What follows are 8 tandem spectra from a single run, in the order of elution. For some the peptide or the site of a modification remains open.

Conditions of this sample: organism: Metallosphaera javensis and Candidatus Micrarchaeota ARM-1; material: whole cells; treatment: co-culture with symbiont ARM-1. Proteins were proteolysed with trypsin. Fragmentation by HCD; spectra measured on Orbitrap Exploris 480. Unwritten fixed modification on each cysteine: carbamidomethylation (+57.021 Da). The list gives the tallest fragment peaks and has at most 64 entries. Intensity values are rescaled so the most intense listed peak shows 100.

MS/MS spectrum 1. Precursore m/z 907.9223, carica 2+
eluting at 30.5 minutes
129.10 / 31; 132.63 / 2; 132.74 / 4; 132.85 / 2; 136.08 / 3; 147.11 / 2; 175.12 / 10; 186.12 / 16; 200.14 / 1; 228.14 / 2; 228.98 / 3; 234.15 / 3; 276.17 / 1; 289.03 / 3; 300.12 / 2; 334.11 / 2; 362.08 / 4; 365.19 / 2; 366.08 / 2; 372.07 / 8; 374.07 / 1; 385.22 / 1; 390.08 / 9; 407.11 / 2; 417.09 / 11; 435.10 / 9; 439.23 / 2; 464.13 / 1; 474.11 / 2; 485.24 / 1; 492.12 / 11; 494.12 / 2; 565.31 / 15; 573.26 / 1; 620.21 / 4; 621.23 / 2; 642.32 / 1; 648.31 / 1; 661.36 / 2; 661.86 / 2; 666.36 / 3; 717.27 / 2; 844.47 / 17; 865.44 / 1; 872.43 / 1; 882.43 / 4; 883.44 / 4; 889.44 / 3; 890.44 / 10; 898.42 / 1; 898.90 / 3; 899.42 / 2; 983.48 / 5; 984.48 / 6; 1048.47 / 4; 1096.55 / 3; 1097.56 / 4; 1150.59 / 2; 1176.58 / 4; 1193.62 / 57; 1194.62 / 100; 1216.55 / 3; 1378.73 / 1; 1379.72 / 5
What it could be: {"REVEQYENPAYAMSK": "fairly high"}
PTMs: none | Molecular formula: C78H119N21O27S | Explained intensity: 13% | Cleavages seen: 8 of 14
Identified fragments: y1 (147.11), y2 (234.15), y3 (365.19), b3 (385.22), b5 (642.32), b8 (1048.47), b9++ (573.26), b10 (1216.55), y1-H2O (129.10), prec-H2O++ (898.90), prec-NH3++ (899.42), immonium Y (136.08)

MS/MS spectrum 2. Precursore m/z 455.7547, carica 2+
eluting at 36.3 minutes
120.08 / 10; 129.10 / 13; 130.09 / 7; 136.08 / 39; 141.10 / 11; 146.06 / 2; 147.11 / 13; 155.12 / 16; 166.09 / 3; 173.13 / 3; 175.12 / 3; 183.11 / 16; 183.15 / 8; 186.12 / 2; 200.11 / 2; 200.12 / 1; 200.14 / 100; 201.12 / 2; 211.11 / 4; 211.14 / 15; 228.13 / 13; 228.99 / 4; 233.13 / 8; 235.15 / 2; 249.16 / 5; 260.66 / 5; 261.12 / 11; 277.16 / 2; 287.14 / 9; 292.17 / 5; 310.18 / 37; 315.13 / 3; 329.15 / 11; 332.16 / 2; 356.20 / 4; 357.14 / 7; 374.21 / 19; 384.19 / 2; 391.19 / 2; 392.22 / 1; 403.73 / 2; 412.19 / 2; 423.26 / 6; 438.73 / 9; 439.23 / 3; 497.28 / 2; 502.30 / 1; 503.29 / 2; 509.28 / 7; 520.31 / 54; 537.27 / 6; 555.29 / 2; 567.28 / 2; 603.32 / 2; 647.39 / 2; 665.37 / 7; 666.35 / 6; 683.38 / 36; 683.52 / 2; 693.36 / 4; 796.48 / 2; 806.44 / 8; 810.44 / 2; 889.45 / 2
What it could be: {"NIYPLYK": "fairly high"}
PTMs: none | Molecular formula: C45H67N9O11 | Explained intensity: 70% | Cleavages seen: 5 of 6
Identified fragments: y1 (147.11), y2 (310.18), y3 (423.26), y4 (520.31), y4++ (260.66), y5 (683.38), b2 (228.13), b3 (391.19), y1-H2O (129.10), y1-NH3 (130.09), y2-H2O (292.17), y4-H2O (502.30), y5-NH3 (666.35), b2-NH3 (211.11), a2 (200.14), internal-PL-CO (183.15), internal-PL (211.14), internal-YP-CO (233.13), internal-IY-CO (249.16), internal-YP (261.12), internal-IY (277.16), internal-IYP (374.21), internal-YPLY (537.27), immonium Y (136.08)

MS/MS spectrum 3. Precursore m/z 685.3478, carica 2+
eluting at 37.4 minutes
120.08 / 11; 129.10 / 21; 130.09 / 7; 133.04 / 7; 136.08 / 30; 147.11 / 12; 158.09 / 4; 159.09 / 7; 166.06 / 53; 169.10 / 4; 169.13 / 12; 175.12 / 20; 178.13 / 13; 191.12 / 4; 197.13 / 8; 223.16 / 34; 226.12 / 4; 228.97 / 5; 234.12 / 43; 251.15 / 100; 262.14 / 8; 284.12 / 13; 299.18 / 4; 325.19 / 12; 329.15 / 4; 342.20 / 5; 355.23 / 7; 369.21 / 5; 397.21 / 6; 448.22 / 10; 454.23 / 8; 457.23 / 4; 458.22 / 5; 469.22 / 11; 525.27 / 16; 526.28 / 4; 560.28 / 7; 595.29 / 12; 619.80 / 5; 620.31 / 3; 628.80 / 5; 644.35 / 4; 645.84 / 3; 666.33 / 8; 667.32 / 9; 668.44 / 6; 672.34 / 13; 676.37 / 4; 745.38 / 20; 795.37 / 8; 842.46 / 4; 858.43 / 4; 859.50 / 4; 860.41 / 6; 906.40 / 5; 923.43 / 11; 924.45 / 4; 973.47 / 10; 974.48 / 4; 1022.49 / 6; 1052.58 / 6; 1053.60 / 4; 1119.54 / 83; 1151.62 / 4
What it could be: {"LHPVQEAFWDK": "high"}
PTMs: none | Molecular formula: C65H92N16O17 | Explained intensity: 55% | Cleavages seen: 10 of 10
Identified fragments: y1 (147.11), y2 (262.14), y3 (448.22), y4 (595.29), y5 (666.33), y6 (795.37), y7 (923.43), y8 (1022.49), y9 (1119.54), y9++ (560.28), y10++ (628.80), b2 (251.15), y1-H2O (129.10), y1-NH3 (130.09), y7-NH3 (906.40), y10-H2O++ (619.80), a2 (223.16), internal-PV-CO (169.13), internal-PV (197.13), internal-PVQ (325.19), internal-QEA (329.15), internal-PVQE (454.23), internal-PVQEA (525.27), internal-PVQEAF (672.34), immonium F (120.08), immonium W (159.09)

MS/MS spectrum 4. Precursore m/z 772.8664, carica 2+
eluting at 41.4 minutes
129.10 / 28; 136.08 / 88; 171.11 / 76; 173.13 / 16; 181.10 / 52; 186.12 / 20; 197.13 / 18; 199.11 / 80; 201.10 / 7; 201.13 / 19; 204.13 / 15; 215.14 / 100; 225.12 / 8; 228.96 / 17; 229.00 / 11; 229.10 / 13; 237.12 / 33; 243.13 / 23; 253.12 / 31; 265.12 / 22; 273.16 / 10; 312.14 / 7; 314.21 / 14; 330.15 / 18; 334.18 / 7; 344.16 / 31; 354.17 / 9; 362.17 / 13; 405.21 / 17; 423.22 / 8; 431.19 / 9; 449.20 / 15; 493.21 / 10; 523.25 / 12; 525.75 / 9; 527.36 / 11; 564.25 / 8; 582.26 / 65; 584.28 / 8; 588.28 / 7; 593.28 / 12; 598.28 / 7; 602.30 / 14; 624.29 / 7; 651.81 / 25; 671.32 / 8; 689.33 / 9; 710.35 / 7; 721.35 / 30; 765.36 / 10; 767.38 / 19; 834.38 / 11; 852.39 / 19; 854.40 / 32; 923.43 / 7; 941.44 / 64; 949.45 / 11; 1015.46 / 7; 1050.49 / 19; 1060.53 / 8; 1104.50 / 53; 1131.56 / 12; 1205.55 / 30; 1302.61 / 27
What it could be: {"ELPTYSSGKPMTYA": "high"}
PTMs: none | Molecular formula: C69H105N15O23S | Explained intensity: 72% | Cleavages seen: 11 of 13
Identified fragments: y2 (253.12), y3 (354.17), y5 (582.26), y6 (710.35), y7 (767.38), y8 (854.40), y9 (941.44), y10 (1104.50), y11 (1205.55), y12 (1302.61), y12++ (651.81), b2 (243.13), b10 (1060.53), y5-H2O (564.25), y9-H2O (923.43), b2-H2O (225.12), b4-H2O (423.22), a2 (215.14), internal-PT-CO (171.11), internal-PT-H2O (181.10), internal-GK (186.12), internal-PT (199.11), internal-PM-CO (201.10), internal-PM (229.10), internal-TY-CO (237.12), internal-TY (265.12), internal-SGK (273.16), internal-PMT-H2O (312.14), internal-PMT (330.15), internal-PTY-H2O (344.16), internal-PTY (362.17), internal-PTYS (449.20), internal-PMTY (493.21), immonium Y (136.08)

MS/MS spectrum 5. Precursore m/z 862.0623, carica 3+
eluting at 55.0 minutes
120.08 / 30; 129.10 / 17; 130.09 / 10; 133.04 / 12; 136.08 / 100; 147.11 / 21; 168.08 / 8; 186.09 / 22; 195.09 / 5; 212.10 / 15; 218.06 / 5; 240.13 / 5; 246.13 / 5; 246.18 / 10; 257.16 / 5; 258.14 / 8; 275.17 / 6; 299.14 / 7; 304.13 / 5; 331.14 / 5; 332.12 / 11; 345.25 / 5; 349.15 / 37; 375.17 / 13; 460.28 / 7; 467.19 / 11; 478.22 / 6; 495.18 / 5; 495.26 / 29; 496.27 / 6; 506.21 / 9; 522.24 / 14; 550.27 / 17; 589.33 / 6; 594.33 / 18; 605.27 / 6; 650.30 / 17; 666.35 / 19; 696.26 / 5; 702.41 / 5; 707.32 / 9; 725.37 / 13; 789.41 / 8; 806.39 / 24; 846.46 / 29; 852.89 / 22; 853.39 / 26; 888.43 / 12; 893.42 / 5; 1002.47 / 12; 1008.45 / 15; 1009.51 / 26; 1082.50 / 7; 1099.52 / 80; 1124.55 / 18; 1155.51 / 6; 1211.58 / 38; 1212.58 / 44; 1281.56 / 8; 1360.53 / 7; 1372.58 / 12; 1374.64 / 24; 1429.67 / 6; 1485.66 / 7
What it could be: {"GHNNVQGVSDFGCLPNYMVGYQK": "high"}
PTMs: only the fixed ones | Molecular formula: C112H166N32O35S2 | Explained intensity: 62% | Cleavages seen: 17 of 22
Identified fragments: y1 (147.11), y2 (275.17), y4 (495.26), y5 (594.33), y6 (725.37), y7 (888.43), y8 (1002.47), y9 (1099.52), y9++ (550.27), y12 (1429.67), b2 (195.09), b5 (522.24), b6 (650.30), b7 (707.32), b8 (806.39), b9 (893.42), b10 (1008.45), b11 (1155.51), b13 (1372.58), b14 (1485.66), y1-H2O (129.10), y1-NH3 (130.09), y2-H2O (257.16), y2-NH3 (258.14), y9-NH3 (1082.50), internal-QG (186.09), internal-PN (212.10), internal-GC (218.06), internal-GYQ (349.15), internal-PNY (375.17), internal-PNYM (506.21), internal-PNYMV (605.27), immonium F (120.08), immonium C(cam) (133.04), immonium Y (136.08)

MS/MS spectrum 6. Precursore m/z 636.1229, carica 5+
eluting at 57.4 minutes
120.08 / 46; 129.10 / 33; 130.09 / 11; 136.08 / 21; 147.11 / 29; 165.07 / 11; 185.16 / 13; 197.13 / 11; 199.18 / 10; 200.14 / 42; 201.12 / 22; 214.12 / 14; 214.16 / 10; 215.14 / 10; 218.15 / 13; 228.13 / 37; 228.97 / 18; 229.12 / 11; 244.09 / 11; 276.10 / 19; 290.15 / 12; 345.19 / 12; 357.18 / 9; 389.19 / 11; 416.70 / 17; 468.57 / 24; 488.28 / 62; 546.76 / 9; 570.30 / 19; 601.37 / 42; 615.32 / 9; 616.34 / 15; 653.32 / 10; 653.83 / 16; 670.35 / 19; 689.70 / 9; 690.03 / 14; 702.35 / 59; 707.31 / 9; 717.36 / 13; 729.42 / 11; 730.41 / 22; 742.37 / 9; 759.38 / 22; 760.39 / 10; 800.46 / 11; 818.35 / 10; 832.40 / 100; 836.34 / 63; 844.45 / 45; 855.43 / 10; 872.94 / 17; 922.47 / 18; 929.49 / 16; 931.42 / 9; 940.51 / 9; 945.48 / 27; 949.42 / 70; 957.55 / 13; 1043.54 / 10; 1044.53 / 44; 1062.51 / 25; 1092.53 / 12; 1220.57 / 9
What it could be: {"LRNEGFDVM(+15.99)QIINLNPYDKDHAM(+15.99)VLAK": "fairly high"}
PTMs: oxidation on M9 and oxidation on M23 | Molecular formula: C139H222N38O43S2 | Explained intensity: 40% | Cleavages seen: 10 of 26
Identified fragments: y1 (147.11), y2 (218.15), y11++ (653.83), y12++ (702.35), y12+++ (468.57), y13++ (759.38), y15++ (872.94), y16++ (929.49), b5 (570.30), b6 (717.36), b7 (832.40), b7++ (416.70), y1-H2O (129.10), y1-NH3 (130.09), y2-H2O (200.14), y2-NH3 (201.12), y12-CH4SO++ (670.35), internal-M(+15.99)QI (389.19), immonium F (120.08), immonium Y (136.08)

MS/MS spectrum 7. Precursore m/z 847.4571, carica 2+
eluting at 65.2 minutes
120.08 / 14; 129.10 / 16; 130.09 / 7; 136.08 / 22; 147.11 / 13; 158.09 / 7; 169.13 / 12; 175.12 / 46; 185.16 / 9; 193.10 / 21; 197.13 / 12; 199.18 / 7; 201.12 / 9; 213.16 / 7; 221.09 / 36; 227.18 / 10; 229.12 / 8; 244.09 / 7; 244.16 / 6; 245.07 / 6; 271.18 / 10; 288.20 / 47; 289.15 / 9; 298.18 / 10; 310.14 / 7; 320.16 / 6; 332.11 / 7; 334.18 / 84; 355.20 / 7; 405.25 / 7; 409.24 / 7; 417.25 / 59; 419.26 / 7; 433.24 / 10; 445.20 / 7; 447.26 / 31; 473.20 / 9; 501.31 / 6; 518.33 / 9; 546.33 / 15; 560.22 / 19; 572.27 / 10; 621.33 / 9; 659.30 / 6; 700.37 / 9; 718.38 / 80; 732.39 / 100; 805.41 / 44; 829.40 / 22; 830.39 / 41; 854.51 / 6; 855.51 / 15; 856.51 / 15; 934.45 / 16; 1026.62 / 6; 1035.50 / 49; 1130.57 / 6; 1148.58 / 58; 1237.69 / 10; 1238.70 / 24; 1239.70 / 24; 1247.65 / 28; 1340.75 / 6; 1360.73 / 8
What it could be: {"GYLLVITESPPDYVK": "high"}
PTMs: none | Molecular formula: C80H124N16O24 | Explained intensity: 51% | Cleavages seen: 11 of 14
Identified fragments: y1 (147.11), y3 (409.24), y5 (621.33), y6 (718.38), y7 (805.41), y8 (934.45), y9 (1035.50), y10 (1148.58), y11 (1247.65), y12 (1360.73), b2 (221.09), b3 (334.18), b4 (447.26), b5 (546.33), y1-H2O (129.10), y1-NH3 (130.09), y6-H2O (700.37), y10-H2O (1130.57), a2 (193.10), a4 (419.26), a5 (518.33), internal-LV-CO (185.16), internal-LL-CO (199.18), internal-LV (213.16), internal-LL (227.18), internal-PPD (310.14), internal-PPDY (473.20), internal-PPDYV (572.27), immonium Y (136.08)

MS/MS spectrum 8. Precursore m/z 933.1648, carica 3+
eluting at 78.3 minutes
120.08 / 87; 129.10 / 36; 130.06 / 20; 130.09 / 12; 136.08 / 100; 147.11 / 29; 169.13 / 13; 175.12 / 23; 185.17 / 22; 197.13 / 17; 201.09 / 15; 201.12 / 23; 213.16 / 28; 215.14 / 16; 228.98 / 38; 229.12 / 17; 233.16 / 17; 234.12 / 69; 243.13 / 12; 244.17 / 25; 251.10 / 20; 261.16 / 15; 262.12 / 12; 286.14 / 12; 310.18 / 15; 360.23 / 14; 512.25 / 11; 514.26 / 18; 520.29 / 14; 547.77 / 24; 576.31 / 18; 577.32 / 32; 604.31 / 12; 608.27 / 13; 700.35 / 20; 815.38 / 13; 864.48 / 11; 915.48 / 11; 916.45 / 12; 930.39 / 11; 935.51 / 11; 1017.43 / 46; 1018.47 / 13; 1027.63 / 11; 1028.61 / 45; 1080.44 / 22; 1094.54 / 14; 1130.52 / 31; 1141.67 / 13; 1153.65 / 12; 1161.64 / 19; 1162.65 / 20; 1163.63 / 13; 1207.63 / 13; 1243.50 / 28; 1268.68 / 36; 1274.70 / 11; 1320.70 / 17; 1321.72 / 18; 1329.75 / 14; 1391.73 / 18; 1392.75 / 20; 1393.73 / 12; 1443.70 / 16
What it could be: {"NFPDFRPPSPEALSTIGADLIELGLK": "low"}
Identified fragments: y1 (147.11), y10 (1028.61), y11 (1141.67), y13 (1329.75), y22++ (1162.65), y24++ (1268.68), b2 (262.12), y1-H2O (129.10), y1-NH3 (130.09), y22-H2O++ (1153.65), a2 (234.12), immonium F (120.08)